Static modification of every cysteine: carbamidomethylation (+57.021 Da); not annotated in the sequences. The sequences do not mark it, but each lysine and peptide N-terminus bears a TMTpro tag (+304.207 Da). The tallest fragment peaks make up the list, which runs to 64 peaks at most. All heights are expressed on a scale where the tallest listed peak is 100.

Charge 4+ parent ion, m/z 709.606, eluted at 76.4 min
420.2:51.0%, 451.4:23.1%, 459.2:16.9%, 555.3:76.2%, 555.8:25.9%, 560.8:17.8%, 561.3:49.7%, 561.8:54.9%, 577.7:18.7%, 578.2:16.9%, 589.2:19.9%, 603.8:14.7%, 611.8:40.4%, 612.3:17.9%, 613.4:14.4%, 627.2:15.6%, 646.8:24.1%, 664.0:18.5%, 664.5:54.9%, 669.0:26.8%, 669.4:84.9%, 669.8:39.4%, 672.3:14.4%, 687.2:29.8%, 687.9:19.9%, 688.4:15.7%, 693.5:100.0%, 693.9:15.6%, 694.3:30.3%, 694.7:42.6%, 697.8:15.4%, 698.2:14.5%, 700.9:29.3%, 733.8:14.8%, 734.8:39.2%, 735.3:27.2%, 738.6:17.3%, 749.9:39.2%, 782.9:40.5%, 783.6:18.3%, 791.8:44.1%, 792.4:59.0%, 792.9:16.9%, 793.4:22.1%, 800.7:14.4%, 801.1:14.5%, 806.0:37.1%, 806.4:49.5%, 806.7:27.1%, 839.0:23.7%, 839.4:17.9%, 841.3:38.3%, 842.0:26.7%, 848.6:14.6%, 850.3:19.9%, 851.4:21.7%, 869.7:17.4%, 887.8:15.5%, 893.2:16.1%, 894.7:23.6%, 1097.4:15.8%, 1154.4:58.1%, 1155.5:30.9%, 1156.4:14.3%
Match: DPCKLDMNVGSCYEVHFR (prob. 99%)
Formula: C110[13C]14H193N29[15N]4O36S3 | Cleavages seen: 11 of 17 | Stretches of unproven order: P2-K4, S11-C12, E14-V15, H16-R18
Assigned peaks: 459.2 y3 +HFR, 687.2 y5 +EV, 850.3 y6 +Y, 1097.4 y8 +SC, 1154.4 y9 +G, 577.7 y9²⁺, 627.2 y10²⁺ +V, 749.9 y12²⁺ +MN, 806.4 y17³⁺, 420.2 b1 +D, 555.3 b4²⁺ +PCK, 611.8 b5²⁺ +L, 669.4 b6²⁺ +D, 734.8 b7²⁺ +M, 791.8 b8²⁺ +N, 841.3 b9²⁺ +V, 1155.5 y9 isotope

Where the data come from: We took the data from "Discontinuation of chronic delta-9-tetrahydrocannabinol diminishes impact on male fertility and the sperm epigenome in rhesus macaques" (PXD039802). The specimen is from Macaca mulatta. Conditions of this sample: run type: fraction series; material: seminal fluid; mixed conditions: pre-THC, moderate THC, heavy THC and post-discontinuation samples plus pooled reference. Proteolytic enzyme: trypsin. Mass spectrometer: Orbitrap Fusion. MS2 resolution: low (0.5 m/z tolerance).